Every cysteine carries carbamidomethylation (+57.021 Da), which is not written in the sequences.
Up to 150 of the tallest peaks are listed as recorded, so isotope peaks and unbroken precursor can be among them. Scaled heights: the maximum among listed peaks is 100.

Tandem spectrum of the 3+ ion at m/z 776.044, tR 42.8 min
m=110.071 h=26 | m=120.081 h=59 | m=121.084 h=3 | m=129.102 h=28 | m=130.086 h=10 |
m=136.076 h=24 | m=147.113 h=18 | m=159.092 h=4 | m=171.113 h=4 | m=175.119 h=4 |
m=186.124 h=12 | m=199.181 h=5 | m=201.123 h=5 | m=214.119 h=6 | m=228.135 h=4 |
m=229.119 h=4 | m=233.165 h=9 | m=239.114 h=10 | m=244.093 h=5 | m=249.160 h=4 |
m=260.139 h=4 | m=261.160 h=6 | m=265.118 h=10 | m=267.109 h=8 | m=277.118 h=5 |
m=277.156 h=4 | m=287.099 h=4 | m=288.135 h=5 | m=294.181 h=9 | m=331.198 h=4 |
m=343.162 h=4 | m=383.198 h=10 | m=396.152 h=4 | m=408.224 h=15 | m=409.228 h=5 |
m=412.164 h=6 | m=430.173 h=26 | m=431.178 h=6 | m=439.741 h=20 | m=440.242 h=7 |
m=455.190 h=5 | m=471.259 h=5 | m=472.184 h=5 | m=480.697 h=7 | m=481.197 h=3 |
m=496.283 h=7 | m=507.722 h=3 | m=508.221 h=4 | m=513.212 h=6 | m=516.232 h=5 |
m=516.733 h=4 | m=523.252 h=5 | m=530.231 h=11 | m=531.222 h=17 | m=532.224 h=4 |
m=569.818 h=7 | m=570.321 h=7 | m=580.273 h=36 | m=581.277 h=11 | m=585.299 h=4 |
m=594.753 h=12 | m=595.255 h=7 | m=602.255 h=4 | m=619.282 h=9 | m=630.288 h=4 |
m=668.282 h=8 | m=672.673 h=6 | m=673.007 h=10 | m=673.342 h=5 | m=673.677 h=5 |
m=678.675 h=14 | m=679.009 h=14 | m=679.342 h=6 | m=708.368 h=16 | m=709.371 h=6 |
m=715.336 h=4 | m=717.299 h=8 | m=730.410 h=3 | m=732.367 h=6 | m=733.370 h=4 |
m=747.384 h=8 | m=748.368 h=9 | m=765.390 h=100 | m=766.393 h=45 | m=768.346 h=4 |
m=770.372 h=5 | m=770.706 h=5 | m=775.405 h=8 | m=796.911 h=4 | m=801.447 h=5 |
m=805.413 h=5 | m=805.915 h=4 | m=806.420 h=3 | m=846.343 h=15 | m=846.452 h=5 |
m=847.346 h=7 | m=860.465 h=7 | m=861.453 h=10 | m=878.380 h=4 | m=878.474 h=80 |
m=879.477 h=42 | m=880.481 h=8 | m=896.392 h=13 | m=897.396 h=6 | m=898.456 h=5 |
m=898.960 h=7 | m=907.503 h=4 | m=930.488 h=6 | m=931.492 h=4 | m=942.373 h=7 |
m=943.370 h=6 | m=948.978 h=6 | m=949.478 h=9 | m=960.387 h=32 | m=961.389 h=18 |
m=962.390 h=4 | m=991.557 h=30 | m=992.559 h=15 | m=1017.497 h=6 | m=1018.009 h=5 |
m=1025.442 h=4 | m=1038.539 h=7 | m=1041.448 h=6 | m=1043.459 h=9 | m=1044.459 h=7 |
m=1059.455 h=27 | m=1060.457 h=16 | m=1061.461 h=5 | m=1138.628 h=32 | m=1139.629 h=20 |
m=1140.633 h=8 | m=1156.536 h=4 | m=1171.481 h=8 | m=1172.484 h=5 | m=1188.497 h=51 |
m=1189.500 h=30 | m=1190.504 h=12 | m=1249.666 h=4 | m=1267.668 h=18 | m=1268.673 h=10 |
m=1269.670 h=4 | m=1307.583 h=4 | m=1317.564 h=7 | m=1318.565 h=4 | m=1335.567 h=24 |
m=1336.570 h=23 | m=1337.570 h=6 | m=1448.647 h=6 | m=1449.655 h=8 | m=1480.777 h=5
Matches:
  YEHTWENVEFILGKGDNFK - 99%
Modifications: none | Monoisotopic mass: 2325.1066 Da | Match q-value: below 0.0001 | Observed mass: 2325.110 Da
Peak assignments: 147.113 -> y1 | 294.181 -> y2 | 408.224 -> y3 | 523.252 -> y4 | 580.273 -> y5 | 708.368 -> y6 | 765.390 -> y7 | 383.198 -> y7²⁺ | 878.474 -> y8 | 439.741 -> y8²⁺ | 991.557 -> y9 | 496.283 -> y9²⁺ | 1138.628 -> y10 | 569.818 -> y10²⁺ | 1267.668 -> y11 | 1480.777 -> y13 | 805.413 -> y14²⁺ | 898.456 -> y15²⁺ | 948.978 -> y16²⁺ | 678.675 -> y17³⁺ | 430.173 -> b3 | 531.222 -> b4 | 717.299 -> b5 | 846.343 -> b6 | 960.387 -> b7 | 480.697 -> b7²⁺ | 1059.455 -> b8 | 530.231 -> b8²⁺ | 1188.497 -> b9 | 594.753 -> b9²⁺ | 1335.567 -> b10 | 668.282 -> b10²⁺ | 1448.647 -> b11 | 129.102 -> y1-H2O | 130.086 -> y1-NH3 | 277.156 -> y2-NH3 | 747.384 -> y7-H2O | 748.368 -> y7-NH3 | 860.465 -> y8-H2O | 861.453 -> y8-NH3 | 1249.666 -> y11-H2O | 412.164 -> b3-H2O | 513.212 -> b4-H2O | 942.373 -> b7-H2O | 472.184 -> b7-NH3²⁺ | 1041.448 -> b8-H2O | 1171.481 -> b9-NH3 | 1317.564 -> b10-H2O | 265.118 -> a2 | 770.372 -> precursor-NH3³⁺ | 171.113 -> int. LG | 186.124 -> int. GK | 201.123 -> int. VE-CO | 229.119 -> int. VE | 233.165 -> int. FI-CO | 239.114 -> int. HT | 244.093 -> int. EN | 260.139 -> int. TW-CO | 261.160 -> int. FI | 267.109 -> int. EH | 277.118 -> int. EF | 287.099 -> int. GDN | 288.135 -> int. TW | 343.162 -> int. ENV | 110.071 -> Imm-H | 120.081 -> Imm-F | 136.076 -> Imm-Y | 159.092 -> Imm-W | 121.084 -> Imm-F 13C | 409.228 -> y3 13C | 431.178 -> b3 13C | 440.242 -> y8²⁺ 13C | 481.197 -> b7²⁺ 13C | 532.224 -> b4 13C | 570.321 -> y10²⁺ 13C | 581.277 -> y5 13C | 595.255 -> b9²⁺ 13C | 679.009 -> y17³⁺ 13C | 679.342 -> y17³⁺ 13C2 | 709.371 -> y6 13C | 766.393 -> y7 13C | 770.706 -> precursor-NH3³⁺ 13C | 805.915 -> y14²⁺ 13C | 806.420 -> y14²⁺ 13C2 | 847.346 -> b6 13C | 879.477 -> y8 13C | 880.481 -> y8 13C2 | 898.960 -> y15²⁺ 13C | 943.370 -> b7-H2O 13C | 949.478 -> y16²⁺ 13C | 961.389 -> b7 13C | 962.390 -> b7 13C2 | 992.559 -> y9 13C | 1060.457 -> b8 13C | 1061.461 -> b8 13C2 | 1139.629 -> y10 13C | 1140.633 -> y10 13C2 | 1172.484 -> b9-NH3 13C | 1189.500 -> b9 13C | 1190.504 -> b9 13C2 | 1268.673 -> y11 13C | 1269.670 -> y11 13C2 | 1318.565 -> b10-H2O 13C | 1336.570 -> b10 13C | 1337.570 -> b10 13C2 | 1449.655 -> b11 13C
Looks chimeric with: VGGAFHSPFM[Oxidation]QAAKDELQAGIEATNIASPK/4 at m/z 776.14, with 214.119 -> b3 | 331.198 -> y3 | 730.410 -> y7 | 801.447 -> y8 | 930.488 -> y9

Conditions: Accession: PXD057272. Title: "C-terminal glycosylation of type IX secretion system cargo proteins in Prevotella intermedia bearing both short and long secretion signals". Species sampled: Prevotella intermedia ATCC 25611 = DSM 20706. Proteolysis was carried out with trypsin. Acquisition was done on Orbitrap Fusion Lumos.